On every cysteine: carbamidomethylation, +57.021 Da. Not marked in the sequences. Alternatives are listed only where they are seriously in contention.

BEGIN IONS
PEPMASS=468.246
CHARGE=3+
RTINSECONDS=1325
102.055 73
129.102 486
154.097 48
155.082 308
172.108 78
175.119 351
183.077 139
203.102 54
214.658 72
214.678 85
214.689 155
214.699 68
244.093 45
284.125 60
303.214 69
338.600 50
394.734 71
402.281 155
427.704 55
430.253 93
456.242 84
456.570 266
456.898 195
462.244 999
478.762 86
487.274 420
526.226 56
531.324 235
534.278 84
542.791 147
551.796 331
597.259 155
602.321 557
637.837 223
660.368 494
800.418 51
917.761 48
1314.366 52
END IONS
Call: QATENAKEEVKR
Match confidence: very high
Could also be: none in contention
Molecular formula: C57H99N19O22 | Theoretical neutral mass: 1401.7212 Da | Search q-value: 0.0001 | Source protein: Elongation factor 1-gamma (Eef1g, Q9D8N0) | Organism: Mus musculus | Observed mass: 1401.716 Da
Peak identities:
mz,ion
102.055,Imm-E
172.108,a2
175.119,y1
183.077,b2-17
244.093,internal EN
284.125,b3-17
303.214,y2
394.734,y6^2
402.281,y3
427.704,b8-18^2
430.253,y7^2
462.244,parent-18^3
478.762,y8-17^2
487.274,y8^2
526.226,b5-18
531.324,y4
542.791,y9-18^2
551.796,y9^2
597.259,b6-18
602.321,y10^2
637.837,y11^2
660.368,y5

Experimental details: The sample analysed here came from Mus musculus. The study seeks RNA-binding proteins that prefer m6A-modified RNA, using a biotinylated RNA bait from a known m6A site in the Dlg4 (PSD-95) mRNA 3'-UTR. Lysates of a mouse hippocampal cell line were pulled down with m6A-RNA, unmodified A-RNA or no RNA, and the eluates were compared by proteomics. Experimental condition: strain: mHippoE-2; material: hippocampal cell line lysate; extract: RNA pulldown, streptavidin-agarose, biotin elution. The digestion used trypsin. The mass spectrometer was Q Exactive HF.